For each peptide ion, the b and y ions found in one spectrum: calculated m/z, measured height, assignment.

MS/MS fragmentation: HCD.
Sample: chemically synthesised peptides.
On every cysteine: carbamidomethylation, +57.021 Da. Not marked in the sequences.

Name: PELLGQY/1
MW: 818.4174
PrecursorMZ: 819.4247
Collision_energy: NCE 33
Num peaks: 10
182.081 10 y1+
227.103 669 b2+
310.140 40 y2+
340.187 999 b3+
367.161 50 y3+
453.271 160 b4+
480.245 50 y4+
510.292 40 b5+
593.329 40 y5+
638.351 80 b6+

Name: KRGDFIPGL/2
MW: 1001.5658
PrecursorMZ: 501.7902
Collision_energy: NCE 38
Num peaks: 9
132.102 80 y1+
189.123 70 y2+
285.203 50 b2+
286.176 999 y3+
302.664 20 b5++
457.252 480 b4+
604.320 749 b5+
717.404 500 b6+
871.478 60 b8+

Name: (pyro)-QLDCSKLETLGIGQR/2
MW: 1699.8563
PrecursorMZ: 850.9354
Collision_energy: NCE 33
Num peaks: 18
175.119 260 y1+
225.123 120 b2+
340.150 320 b3+
360.199 380 y3+
473.283 100 y4+
500.181 100 b4+
530.305 569 y5+
557.833 120 y10++
601.349 40 y11++
643.389 200 y6+
681.364 240 y12++
744.436 559 y7+
828.392 220 b7+
873.479 889 y8+
957.435 120 b8+
986.563 999 y9+
1114.658 240 y10+
1201.690 190 y11+

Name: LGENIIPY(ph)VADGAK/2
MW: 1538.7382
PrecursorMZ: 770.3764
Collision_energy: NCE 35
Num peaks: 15
147.113 100 y1+
171.113 80 b2+
275.171 140 y3+
300.155 120 b3+
390.198 130 y4+
414.198 290 b4+
450.697 70 y8++
461.235 160 y5+
527.282 200 b5+
560.304 140 y6+
640.366 20 b6+
803.333 50 y7+
900.386 999 y8+
1013.470 380 y9+
1126.554 50 y10+

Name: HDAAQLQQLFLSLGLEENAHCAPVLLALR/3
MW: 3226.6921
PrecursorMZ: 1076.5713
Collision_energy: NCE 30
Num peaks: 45
175.119 312 y1+
253.093 999 b2+
288.203 62 y2+
324.130 416 b3+
359.240 208 y3+
395.167 479 b4+
446.717 83 b8++
472.324 166 y4+
503.259 166 b9++
523.226 708 b5+
575.332 437 y10++
576.793 83 b10++
585.408 62 y5+
636.310 624 b6+
667.872 146 y12++
676.852 62 b12++
732.393 208 y13++
764.369 479 b7+
781.529 895 y7+
796.914 42 y14++
852.567 583 y8+
881.967 312 y16++
882.968 166 b16++
892.427 416 b8+
938.509 166 y17++
982.025 354 y18++
1005.511 479 b9+
1012.597 874 y9+
1038.567 166 y19++
1112.101 250 y20++
1149.656 603 y10+
1152.580 270 b10+
1168.643 166 y21++
1220.693 208 y11+
1232.673 125 y22++
1265.664 229 b11+
1296.702 146 y23++
1334.736 270 y12+
1352.696 83 b12+
1353.244 62 y24++
1463.779 83 y13+
1465.780 42 b13+
1522.801 62 b14+
1592.821 62 y14+
1762.927 83 y16+

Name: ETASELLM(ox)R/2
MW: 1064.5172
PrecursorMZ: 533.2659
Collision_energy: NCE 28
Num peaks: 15
175.119 170 y1+
231.098 230 b2+
302.135 40 b3+
322.154 420 y2+
339.186 20 y5++
382.702 150 y6++
389.167 40 b4+
418.221 110 y7++
435.238 839 y3+
468.745 40 y8++
548.323 999 y4+
677.365 739 y5+
764.397 989 y6+
835.434 929 y7+
936.482 70 y8+

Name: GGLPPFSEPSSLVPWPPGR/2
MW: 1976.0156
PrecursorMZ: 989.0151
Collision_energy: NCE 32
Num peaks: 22
228.134 20 b3+
325.187 20 b4+
329.193 20 y3+
426.246 150 y4+
569.308 20 b6+
612.325 10 y5+
656.340 20 b7+
709.378 250 y6+
785.383 40 b8+
808.446 40 y7+
826.925 40 y15++
875.452 999 y16++
921.531 10 y8+
1095.595 10 y10+
1169.584 10 b12+
1192.647 280 y11+
1268.652 20 b13+
1321.690 50 y12+
1408.722 80 y13+
1555.790 30 y14+
1652.843 90 y15+
1749.896 10 y16+

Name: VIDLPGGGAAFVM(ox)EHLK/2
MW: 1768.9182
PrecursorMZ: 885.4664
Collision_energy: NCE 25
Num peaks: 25
213.160 70 b2+
260.197 10 y2+
328.187 569 b3+
397.256 20 y3+
441.271 170 b4+
538.324 20 b5+
652.366 10 b7+
665.335 999 y13++
673.334 30 y5+
721.877 190 y14++
772.402 40 y6+
779.390 100 y15++
780.425 20 b9+
835.932 20 y16++
851.462 10 b10+
919.471 50 y7+
990.508 60 y8+
998.531 20 b11+
1061.545 30 y9+
1097.599 10 b12+
1118.566 30 y10+
1175.588 30 y11+
1232.609 70 y12+
1329.662 679 y13+
1557.773 30 y15+

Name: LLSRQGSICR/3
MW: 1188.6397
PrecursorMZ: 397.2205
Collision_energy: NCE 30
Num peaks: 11
175.119 70 y1+
227.175 20 b2+
335.150 40 y2+
438.727 20 y7++
448.234 20 y3+
482.243 999 y8++
535.266 20 y4+
538.785 749 y9++
592.287 60 y5+
720.346 60 y6+
742.421 20 b7+

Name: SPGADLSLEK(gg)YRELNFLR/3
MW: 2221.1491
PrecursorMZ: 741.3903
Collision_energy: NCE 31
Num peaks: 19
175.119 70 y1+
185.092 160 b2+
242.114 180 b3+
313.151 90 b4+
428.178 90 b5+
555.806 20 y8++
662.398 20 y5+
676.875 90 y9++
716.365 10 b12++
741.378 859 b8+
791.441 10 y6+
797.939 200 y11++
841.455 679 y12++
897.997 460 y13++
955.510 649 y14++
991.029 270 y15++
1019.539 999 y16++
1024.526 10 b17++
1068.066 50 y17++

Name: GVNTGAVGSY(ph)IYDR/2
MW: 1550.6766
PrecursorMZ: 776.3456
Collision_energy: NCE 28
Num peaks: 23
157.097 50 b2+
175.119 80 y1+
271.140 70 b3+
290.146 30 y2+
372.188 70 b4+
429.209 30 b5+
453.209 50 y3+
477.192 10 y7++
500.246 90 b6+
526.726 30 y8++
566.293 40 y4+
599.315 50 b7+
641.279 20 y11++
698.301 10 y12++
809.323 60 y5+
896.355 120 y6+
953.376 999 y7+
1052.445 450 y8+
1123.482 160 y9+
1180.503 290 y10+
1281.551 100 y11+
1377.572 10 b13+
1395.594 20 y12+

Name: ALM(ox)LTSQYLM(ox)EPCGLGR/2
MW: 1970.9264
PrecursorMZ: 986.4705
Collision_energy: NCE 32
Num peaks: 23
175.119 90 y1+
185.128 140 b2+
232.140 280 y2+
332.164 619 b3+
345.224 40 y3+
402.246 110 y4+
445.248 110 b4+
546.296 140 b5+
562.277 50 y5+
633.328 30 b6+
659.329 999 y6+
761.386 40 b7+
788.372 310 y7+
924.450 80 b8+
935.407 300 y8+
1037.534 20 b9+
1048.491 290 y9+
1184.569 10 b10+
1211.555 320 y10+
1339.613 140 y11+
1426.645 330 y12+
1527.693 230 y13+
1640.777 100 y14+

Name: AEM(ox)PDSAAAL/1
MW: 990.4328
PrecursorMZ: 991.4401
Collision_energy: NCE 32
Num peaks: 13
201.087 210 b2+
203.139 30 y2+
274.176 30 y3+
348.122 999 b3+
432.245 40 y5+
445.175 60 b4+
560.202 100 b5+
644.325 869 y7+
647.234 170 b6+
718.271 410 b7+
789.308 490 b8+
791.360 60 y8+
860.345 190 b9+